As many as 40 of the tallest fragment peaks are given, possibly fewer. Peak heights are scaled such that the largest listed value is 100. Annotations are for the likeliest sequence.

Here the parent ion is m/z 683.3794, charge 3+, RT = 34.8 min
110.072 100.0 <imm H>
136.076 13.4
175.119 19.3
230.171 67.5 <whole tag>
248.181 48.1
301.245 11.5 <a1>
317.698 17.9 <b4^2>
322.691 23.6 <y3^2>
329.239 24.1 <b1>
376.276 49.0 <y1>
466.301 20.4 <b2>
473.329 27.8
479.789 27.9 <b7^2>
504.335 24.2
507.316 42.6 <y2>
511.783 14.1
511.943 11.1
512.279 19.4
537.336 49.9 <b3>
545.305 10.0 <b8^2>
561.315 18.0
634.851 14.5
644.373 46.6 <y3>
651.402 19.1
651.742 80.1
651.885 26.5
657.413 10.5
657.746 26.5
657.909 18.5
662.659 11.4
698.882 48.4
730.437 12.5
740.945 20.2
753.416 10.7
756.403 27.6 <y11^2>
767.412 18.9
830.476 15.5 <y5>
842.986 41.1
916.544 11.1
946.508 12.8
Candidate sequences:
  [+229.1629]-VHAPPINMESVHMK[+229.1629] [near certain, 99%]
Modifications: a TMT 6/10/11-plex tag on the N-terminus and a TMT 6/10/11-plex tag on K14
Chemical formula: C85[13C]8H152N22[15N]2O23S2
Theoretical neutral mass: 2047.1113 Da
Share of listed intensity explained: 48%
Cleavages seen: 10 of 13
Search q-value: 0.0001
Source protein: Coatomer subunit delta (Arcn1, Q66H80)
Neutral mass: 2047.116 Da

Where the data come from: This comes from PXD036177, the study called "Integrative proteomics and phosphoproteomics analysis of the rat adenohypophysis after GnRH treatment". Sample source (organism): Rattus norvegicus. Sample conditions: material: adenohypophysis; multiplexed conditions: negative control and GnRH (gonadorelin) treated. Proteins were subjected to digestion with trypsin. Note that the data were acquired on Q Exactive HF with HCD fragmentation.